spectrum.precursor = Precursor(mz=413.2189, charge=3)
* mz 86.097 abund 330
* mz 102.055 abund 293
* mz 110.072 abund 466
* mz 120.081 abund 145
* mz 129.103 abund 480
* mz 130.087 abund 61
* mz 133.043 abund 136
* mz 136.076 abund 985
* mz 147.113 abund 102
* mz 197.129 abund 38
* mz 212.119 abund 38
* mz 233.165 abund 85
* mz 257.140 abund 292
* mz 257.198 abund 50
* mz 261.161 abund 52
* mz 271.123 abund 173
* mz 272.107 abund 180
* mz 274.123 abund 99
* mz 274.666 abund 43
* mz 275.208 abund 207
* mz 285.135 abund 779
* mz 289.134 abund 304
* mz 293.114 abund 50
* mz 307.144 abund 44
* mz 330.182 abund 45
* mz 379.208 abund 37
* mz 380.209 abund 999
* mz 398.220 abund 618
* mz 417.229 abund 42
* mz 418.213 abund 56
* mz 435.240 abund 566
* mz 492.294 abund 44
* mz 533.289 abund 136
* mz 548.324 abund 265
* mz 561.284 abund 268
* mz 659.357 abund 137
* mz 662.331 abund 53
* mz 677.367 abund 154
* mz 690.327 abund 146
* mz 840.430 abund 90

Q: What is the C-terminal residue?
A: Lysine [K].

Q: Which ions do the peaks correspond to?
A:
380.21 b3-H2O
136.08 imm Y
285.14 b2
398.22 b3
435.24 y3
129.10 y1-H2O
110.07 imm H
86.10 imm L/I
289.13 internal C[+57.0215]K
102.06 imm E
257.14 a2
561.28 b4
548.32 y4
275.21 y2
677.37 y5
690.33 b5
120.08 imm F
659.36 y5-H2O
133.04 imm C(cam)
533.29 a4
147.11 y1
274.12 internal IC[+57.0215]
840.43 y6
233.17 internal FL-CO
130.09 y1-NH3
418.21 y3-NH3
662.33 a5
261.16 internal FL
293.11 internal YE
257.20 y2-H2O
330.18 y5-H2O^2
274.67 y4^2
417.23 y3-H2O

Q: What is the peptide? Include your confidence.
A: HFLYEIC[+57.0215]KK
Assignment confidence: 99%

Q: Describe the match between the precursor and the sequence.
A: Taking 413.2181 as the calculated m/z, the error equals +1.9 ppm.